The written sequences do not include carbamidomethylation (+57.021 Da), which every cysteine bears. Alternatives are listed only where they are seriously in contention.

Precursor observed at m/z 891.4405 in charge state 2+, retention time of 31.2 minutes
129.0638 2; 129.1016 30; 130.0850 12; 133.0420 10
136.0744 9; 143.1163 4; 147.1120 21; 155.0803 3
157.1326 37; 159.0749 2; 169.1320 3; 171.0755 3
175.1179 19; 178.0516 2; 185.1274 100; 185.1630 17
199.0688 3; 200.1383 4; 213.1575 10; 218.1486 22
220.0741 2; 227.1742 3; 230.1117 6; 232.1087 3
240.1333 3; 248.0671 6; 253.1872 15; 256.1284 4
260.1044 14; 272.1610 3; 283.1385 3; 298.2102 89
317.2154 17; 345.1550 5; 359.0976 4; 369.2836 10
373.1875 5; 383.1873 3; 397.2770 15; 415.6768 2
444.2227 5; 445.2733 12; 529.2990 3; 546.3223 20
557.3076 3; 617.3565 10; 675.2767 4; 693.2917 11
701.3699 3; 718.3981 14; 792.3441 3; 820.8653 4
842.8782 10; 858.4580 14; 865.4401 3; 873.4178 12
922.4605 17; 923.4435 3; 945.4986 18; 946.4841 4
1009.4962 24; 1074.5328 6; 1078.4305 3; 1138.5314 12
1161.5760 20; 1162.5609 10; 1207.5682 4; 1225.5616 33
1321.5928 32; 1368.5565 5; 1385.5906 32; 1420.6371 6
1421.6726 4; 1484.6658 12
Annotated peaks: 147.11 y1 +K, 218.15 y2 +A, 317.22 y3 +V, 445.27 y4 +Q, 546.32 y5 +T, 617.36 y6 +A, 718.40 y7 +T, 865.44 y8 +M[+15.9949], 922.46 y9 +G, 1009.50 y10 +S, 1138.53 y11 +E, 1225.56 y12 +S, 1385.59 y13 +C, 1484.67 y14 +V, 185.13 b2 +AI, 298.21 b3 +I, 397.28 b4 +V, 557.31 b5 +C, 129.10 y1-H2O, 130.09 y1-NH3, 200.14 y2-H2O, 529.30 y5-NH3, 701.37 y7-NH3, 858.46 y9-CH4SO, 945.50 y10-CH4SO, 1074.53 y11-CH4SO, 1321.59 y13-CH4SO, 1368.56 y13-NH3, 157.13 a2, 369.28 a4, 185.16 IV-CO internal, 213.16 IV internal, 220.07 CS-CO internal, 227.17 II internal, 230.11 TQ internal, 232.11 VC-CO internal, 248.07 CS internal, 260.10 VC internal, 373.19 IVC internal, 133.04 imm. C(cam)
Sequence: AIIVCSESGM[+15.9949]TATQVAK
Probability correct: 0.99
Formula: C73H128N20O27S2 | Mass error: -1.9 ppm | Intensity explained: 78% | Backbone bonds with an ion: 15 of 16 | Protein match: Pyruvate kinase (PK2, Q2TSW9) | Protein positions: 415-431 | Organism: Phaeodactylum tricornutum

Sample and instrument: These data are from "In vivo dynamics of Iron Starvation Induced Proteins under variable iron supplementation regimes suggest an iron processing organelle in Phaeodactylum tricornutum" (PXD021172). The sample derives from Phaeodactylum tricornutum. Digested with trypsin. Spectra were acquired on Q Exactive Plus.